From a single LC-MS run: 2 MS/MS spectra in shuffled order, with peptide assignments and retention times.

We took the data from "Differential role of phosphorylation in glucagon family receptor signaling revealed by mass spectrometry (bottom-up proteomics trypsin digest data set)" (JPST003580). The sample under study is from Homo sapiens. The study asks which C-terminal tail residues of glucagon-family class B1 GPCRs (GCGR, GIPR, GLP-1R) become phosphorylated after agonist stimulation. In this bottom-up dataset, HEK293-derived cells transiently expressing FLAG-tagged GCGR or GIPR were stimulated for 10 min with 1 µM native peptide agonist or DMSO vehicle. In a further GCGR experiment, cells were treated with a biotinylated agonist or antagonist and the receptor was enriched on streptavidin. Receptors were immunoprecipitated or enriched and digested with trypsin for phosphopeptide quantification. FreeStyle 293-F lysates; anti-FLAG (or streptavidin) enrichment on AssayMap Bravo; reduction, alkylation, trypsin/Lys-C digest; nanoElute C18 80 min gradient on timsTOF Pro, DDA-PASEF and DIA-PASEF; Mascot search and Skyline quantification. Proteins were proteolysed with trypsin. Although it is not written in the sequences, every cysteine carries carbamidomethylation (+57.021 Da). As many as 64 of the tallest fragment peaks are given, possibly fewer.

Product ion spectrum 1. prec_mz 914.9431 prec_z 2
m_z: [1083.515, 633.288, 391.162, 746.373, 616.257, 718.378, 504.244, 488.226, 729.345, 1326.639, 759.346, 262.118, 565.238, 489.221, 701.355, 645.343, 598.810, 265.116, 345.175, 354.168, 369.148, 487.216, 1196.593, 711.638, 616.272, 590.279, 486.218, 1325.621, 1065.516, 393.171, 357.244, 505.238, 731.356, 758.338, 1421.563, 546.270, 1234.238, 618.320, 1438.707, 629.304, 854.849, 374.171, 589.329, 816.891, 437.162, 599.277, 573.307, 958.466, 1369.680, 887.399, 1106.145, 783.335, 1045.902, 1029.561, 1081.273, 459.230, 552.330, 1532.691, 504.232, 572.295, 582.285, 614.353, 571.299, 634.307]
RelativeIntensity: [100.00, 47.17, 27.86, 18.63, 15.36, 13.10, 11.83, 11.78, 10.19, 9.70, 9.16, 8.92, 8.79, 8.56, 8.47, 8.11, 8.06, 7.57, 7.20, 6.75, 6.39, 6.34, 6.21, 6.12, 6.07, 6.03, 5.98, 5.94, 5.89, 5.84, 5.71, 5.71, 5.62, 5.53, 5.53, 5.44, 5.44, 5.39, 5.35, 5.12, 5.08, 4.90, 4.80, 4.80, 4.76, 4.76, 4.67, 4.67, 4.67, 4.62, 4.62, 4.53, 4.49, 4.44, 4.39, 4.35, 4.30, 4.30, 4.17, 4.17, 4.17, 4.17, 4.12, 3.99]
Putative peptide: FNELEIPVEEYSFGR
Reliability: 98%
Matched peaks: 262.118 [b2]; 391.162 [b3]; 486.218 [int. NELE]; 487.216 [b4-17]; 504.244 [b4]; 590.279 [y10-17^2]; 598.810 [y10^2]; 616.257 [b5-17]; 629.304 [y5]; 633.288 [b5]; 718.378 [a6]; 729.345 [b6-17]; 746.373 [b6]; 758.338 [y6]; 887.399 [y7]; 1065.516 [y9-18]; 1083.515 [y9]; 1196.593 [y10]; 1325.621 [y11]; 1438.707 [y12]
Retention time: 61.3 min

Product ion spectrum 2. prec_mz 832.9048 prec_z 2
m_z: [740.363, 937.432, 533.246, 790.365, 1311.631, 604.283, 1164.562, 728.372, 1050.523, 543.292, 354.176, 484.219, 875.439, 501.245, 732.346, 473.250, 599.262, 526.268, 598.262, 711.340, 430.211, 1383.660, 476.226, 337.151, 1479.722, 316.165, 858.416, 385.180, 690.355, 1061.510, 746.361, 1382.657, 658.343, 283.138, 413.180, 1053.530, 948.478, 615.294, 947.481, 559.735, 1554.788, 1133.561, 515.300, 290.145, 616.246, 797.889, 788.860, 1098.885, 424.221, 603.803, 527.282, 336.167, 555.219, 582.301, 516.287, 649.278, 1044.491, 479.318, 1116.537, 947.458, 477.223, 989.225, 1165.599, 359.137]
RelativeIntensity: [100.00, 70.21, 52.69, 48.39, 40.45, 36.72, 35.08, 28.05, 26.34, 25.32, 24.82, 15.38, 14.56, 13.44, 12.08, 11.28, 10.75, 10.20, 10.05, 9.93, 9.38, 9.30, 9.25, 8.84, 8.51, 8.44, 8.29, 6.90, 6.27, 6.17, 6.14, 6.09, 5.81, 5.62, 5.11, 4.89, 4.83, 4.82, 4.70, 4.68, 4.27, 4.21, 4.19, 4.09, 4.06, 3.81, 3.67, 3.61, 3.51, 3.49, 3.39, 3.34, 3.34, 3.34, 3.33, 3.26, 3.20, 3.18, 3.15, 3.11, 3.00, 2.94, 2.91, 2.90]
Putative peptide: ANPAFNLFWAGWDR
Reliability: 98%
Matched peaks: 283.138 [b3]; 290.145 [y2]; 316.165 [int. PAF]; 336.167 [b4-18]; 337.151 [b4-17]; 354.176 [b4]; 359.137 [int. GWD]; 430.211 [int. NPAF]; 473.250 [a5]; 476.226 [y3]; 484.219 [b5-17]; 501.245 [b5]; 533.246 [y4]; 543.292 [int. PAFNL]; 598.262 [b6-17]; 604.283 [y5]; 615.294 [b6]; 711.340 [b7-17]; 728.372 [b7]; 740.363 [y12^2]; 788.860 [y13-17^2]; 790.365 [y6]; 858.416 [b8-17]; 875.439 [b8]; 937.432 [y7]; 1044.491 [b9-17]; 1050.523 [y8]; 1061.510 [b9]; 1164.562 [y9]; 1311.631 [y10]; 1382.657 [y11]; 1383.660 [y11+i]; 1479.722 [y12]
Retention time: 69.1 min